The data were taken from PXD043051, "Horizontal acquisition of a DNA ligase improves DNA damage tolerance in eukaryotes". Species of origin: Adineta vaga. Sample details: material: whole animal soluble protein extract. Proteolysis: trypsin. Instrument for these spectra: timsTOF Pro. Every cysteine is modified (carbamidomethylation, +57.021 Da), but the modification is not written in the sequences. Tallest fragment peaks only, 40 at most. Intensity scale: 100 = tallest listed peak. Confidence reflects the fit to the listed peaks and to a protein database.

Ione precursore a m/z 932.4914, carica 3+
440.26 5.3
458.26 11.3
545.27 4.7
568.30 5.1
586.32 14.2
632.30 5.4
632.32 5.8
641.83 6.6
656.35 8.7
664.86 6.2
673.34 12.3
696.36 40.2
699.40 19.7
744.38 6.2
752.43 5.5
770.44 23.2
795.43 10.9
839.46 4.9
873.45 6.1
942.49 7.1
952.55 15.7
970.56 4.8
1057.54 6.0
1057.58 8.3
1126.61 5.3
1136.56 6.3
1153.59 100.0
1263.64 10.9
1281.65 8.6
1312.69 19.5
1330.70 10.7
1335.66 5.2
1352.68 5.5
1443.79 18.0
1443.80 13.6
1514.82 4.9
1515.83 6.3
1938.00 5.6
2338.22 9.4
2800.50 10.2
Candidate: SGSIIQLASISSWIAQPNFVPYSTTK, probability 0.99
Modifications: none | Calculated monoisotopic mass: 2794.4541 Da | Precursor mass error: -0.6 ppm | Intensity explained: 78% | Backbone bonds with an ion: 12 of 25 | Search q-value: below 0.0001
Assigned peaks: b5 (458.26), y10-H2O++ (568.30), b6 (586.32), y11-H2O++ (632.32), y6 (696.36), b7 (699.40), b8-H2O (752.43), b8 (770.44), y7 (795.43), b9-H2O (839.46), y8 (942.49), b10-H2O (952.55), b10 (970.56), b12-H2O (1126.61), y10-NH3 (1136.56), y10 (1153.59), y11-H2O (1263.64), y11 (1281.65), b13-H2O (1312.69), b13 (1330.70), y12-NH3 (1335.66), y12 (1352.68), b14 (1443.79), b15 (1514.82), b15 M+1 (1515.83), y21 (2338.22)